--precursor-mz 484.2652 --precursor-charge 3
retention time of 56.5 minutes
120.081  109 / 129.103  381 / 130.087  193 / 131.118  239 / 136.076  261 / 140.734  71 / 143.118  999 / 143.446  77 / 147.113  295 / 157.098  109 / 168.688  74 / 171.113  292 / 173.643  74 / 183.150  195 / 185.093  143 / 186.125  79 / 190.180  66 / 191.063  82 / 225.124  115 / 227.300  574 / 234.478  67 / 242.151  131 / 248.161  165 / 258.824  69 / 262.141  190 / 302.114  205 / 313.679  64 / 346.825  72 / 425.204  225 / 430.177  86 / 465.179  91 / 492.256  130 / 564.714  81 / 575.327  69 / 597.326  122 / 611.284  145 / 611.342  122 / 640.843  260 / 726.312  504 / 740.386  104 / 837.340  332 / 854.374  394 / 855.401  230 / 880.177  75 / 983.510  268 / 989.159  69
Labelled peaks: a2 (143.12) | y1-H2O (129.10) | y1 (147.11) | b2 (171.11) | y8 (983.51) | Y immonium (136.08) | y11++ (640.84) | y1-NH3 (130.09) | y2 (248.16) | y8++ (492.26) | y5 (611.34) | y10++ (597.33) | y6 (740.39)
Ranking:
1) GLSPIKDESYLTK, confident
Neutral mass: 1449.774 Da; Residues whose order the peaks leave open: G1-L2, P4-I5, K6-D7, S9-L11

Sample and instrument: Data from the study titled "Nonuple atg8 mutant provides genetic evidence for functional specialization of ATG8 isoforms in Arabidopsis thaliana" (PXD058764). The sample under study is from Arabidopsis thaliana. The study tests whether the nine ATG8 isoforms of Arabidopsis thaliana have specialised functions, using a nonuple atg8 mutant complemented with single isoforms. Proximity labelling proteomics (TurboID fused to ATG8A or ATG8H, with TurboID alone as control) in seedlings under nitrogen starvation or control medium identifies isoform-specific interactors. The sample: strain: Col-0; material: seedlings, 7-day-old; extract: streptavidin pull-down of biotinylated proteins, on-bead trypsin digest. The sample was digested using trypsin. Recorded with HCD fragmentation (instrument: Orbitrap Exploris 480).